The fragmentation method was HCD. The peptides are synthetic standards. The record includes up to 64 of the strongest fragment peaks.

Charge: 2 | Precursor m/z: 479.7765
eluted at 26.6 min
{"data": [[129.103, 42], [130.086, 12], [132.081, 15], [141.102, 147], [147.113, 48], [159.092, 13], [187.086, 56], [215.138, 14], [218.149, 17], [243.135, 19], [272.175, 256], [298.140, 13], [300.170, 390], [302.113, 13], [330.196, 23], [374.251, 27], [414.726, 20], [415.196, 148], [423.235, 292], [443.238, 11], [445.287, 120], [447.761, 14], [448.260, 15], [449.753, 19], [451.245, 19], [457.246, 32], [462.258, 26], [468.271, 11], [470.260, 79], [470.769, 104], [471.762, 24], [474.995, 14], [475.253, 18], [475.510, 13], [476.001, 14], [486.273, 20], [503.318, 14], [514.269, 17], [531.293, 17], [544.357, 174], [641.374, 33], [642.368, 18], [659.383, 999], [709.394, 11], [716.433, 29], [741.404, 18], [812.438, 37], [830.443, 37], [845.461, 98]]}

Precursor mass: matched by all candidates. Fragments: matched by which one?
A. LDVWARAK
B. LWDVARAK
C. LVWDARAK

It is B, LWDVARAK. b and y ions matched in the spectrum: 9 for A, 14 for B and 9 for C.

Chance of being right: 99%
Fragment ions: 129.103: y(1)-H2O | 130.086: y(1)-NH3 | 147.113: y(1) | 159.092: imm. W | 218.149: y(2) | 272.175: a(2) | 300.170: b(2) | 302.113: int(WD) | 330.196: y(6)++ | 374.251: y(3) | 414.726: y(7)-NH3++ | 415.196: b(3) | 423.235: y(7)++ | 445.287: y(4) | 470.769: precursor-H2O++ | 486.273: a(4) | 514.269: b(4) | 544.357: y(5) | 641.374: y(6)-H2O | 659.383: y(6) | 741.404: b(6) | 812.438: b(7) | 845.461: y(7)